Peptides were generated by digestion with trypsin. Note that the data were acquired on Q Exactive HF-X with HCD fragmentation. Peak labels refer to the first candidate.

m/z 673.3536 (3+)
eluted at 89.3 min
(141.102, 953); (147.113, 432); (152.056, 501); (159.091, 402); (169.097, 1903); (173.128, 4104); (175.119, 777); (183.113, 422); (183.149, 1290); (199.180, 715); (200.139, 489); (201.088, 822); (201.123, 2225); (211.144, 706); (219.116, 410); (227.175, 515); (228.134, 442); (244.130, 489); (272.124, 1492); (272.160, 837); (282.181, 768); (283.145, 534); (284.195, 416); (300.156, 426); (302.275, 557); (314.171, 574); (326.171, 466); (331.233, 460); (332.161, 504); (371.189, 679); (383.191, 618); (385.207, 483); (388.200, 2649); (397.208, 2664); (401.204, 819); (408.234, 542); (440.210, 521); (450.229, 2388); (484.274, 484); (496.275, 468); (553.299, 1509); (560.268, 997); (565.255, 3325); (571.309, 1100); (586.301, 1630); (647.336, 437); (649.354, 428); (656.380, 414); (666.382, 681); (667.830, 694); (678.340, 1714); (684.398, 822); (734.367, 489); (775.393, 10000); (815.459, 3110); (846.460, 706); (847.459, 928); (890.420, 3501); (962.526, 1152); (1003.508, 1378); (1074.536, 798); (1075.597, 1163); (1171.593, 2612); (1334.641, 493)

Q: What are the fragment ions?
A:
ion	m/z
y7	775.393
a2	173.128
y8	890.420
y5	565.255
PAID internal	397.208
y7 2+	388.200
y11	1171.593
y4	450.229
b2	201.123
PA internal	169.097
y6	678.340
y11 2+	586.301
b6-H2O	553.299
y9	1003.508
PL-CO internal	183.149
b6	571.309
PA-CO internal	141.102
b8	847.459
b3	272.160
AE internal	201.088
b7	684.398
b4	401.204
y10	1074.536
y1	175.119
PAI internal	282.181
PL internal	211.144
y12 2+	667.830
b7-H2O	666.382
AELG internal	371.189
b4-H2O	383.191
IAE internal	314.171
YPA internal	332.161
b5-H2O	496.275
IDP internal	326.171
ELG internal	300.156
b2-H2O	183.113
LGI internal	284.195

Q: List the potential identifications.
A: SIAELGIYPAIDPLDSTSR
How sure: 0.99